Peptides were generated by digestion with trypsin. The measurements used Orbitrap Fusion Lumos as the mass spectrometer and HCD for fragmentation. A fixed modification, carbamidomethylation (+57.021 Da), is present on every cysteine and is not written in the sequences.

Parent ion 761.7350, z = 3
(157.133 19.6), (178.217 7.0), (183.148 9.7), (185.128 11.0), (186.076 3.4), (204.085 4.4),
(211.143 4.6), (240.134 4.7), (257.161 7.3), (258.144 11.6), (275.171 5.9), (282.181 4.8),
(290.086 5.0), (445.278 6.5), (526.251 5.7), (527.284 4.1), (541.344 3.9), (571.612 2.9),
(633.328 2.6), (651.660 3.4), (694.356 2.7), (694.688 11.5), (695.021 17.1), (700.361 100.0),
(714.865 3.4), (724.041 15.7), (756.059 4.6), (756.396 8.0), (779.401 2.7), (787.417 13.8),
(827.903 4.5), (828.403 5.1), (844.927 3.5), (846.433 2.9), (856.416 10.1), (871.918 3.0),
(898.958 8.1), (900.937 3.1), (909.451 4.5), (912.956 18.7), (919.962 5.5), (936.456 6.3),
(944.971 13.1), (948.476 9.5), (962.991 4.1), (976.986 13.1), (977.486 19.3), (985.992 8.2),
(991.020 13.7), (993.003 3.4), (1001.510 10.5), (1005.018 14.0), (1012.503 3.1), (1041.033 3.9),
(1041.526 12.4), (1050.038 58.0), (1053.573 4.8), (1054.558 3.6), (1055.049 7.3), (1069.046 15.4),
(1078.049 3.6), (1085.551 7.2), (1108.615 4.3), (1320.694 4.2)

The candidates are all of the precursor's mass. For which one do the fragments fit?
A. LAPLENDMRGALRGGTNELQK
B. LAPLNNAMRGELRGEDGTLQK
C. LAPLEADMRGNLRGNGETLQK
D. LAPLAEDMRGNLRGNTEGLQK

D. b and y ions with a match: 11 for A, 10 for B, 13 for C and 16 for D.

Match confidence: confident, 99%
Peak labels:
157.133 a2+
183.148 int. PL-CO
185.128 b2+
211.143 int. PL
257.161 y2-H2O+
258.144 y2-NH3+
275.171 y2+
282.181 b3+
445.278 y4+
526.251 int. PLAED
700.361 y19+++
724.041 y20+++
756.059 precursor-NH3+++
756.396 precursor-NH3+++ iso1
787.417 y14++
844.927 y15++
846.433 y8+
900.937 y16-NH3++
909.451 y16++
919.962 b17++
936.456 y17-NH3++
944.971 y17++
948.476 b18++
993.003 y18-NH3++
1001.510 y18++
1005.018 b19++
1041.033 y19-H2O++
1041.526 y19-NH3++
1050.038 y19++
1069.046 b20++
1085.551 y20++